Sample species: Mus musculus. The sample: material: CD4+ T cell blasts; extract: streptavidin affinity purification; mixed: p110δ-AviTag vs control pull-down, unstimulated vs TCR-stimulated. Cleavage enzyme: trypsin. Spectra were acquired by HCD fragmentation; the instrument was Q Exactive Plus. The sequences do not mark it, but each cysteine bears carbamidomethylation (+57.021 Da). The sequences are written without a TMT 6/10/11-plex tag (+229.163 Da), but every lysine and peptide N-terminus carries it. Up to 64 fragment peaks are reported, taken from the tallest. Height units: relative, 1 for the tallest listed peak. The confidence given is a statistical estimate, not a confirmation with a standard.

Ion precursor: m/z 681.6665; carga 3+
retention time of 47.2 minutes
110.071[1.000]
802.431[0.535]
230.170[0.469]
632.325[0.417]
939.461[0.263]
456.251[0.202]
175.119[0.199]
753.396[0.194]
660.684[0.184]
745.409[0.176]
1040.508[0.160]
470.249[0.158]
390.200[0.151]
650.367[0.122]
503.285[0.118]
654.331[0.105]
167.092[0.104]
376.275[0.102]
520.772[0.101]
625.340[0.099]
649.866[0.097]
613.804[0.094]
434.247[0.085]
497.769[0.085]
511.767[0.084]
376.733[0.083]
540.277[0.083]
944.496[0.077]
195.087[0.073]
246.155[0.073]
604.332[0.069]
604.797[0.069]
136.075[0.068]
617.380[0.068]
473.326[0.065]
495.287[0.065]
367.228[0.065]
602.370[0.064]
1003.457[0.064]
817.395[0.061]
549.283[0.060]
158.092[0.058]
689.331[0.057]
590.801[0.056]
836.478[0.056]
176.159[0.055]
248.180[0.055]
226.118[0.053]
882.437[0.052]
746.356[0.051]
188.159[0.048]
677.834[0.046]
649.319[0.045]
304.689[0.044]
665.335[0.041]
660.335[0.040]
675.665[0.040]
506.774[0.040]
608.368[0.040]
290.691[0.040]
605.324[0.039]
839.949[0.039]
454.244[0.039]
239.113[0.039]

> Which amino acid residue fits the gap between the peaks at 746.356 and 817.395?
With a residue mass of 71.037, alanine (A) matches the gap of 71.039.

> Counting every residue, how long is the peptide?
Peptide length = 17 residues.

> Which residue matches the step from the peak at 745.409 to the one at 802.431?
The difference is 57.022, which corresponds to glycine (G), residue mass 57.021.

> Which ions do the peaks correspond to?
110.071 (imm(H)), 802.431 (b5+), 230.170 (whole tag), 632.325 (b3+), 939.461 (y10-CH4SO+), 175.119 (y1+), 753.396 (y8-CH4SO+), 745.409 (b4+), 1040.508 (y11-CH4SO+), 470.249 (b6++), 390.200 (b1+), 503.285 (b2+), 167.092 (int GH-CO), 520.772 (b7++), 625.340 (y6-CH4SO+), 613.804 (b9++), 511.767 (b7-H2O++), 540.277 (b8-H2O++), 195.087 (int GH), 246.155 (y2+), 604.332 (a3+), 604.797 (b9-H2O++), 1003.457 (y10+), 817.395 (y8+), 549.283 (b8++), 158.092 (y1-NH3+), 226.118 (int PQ), 882.437 (y9-CH4SO+), 746.356 (y7+), 677.834 (b11++), 649.319 (b10++), 660.335 (parent-CH4SO+++), 675.665 (parent-H2O+++), 239.113 (int HT)

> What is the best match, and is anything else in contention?
CLELGHTGEAGPQAM[Oxidation]AR [99%]

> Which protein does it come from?
Phosphoribosylformylglycinamidine synthase (Pfas, Q5SUR0), residues 974 to 990.

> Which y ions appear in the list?
y1, y2, y7, y8 and y10.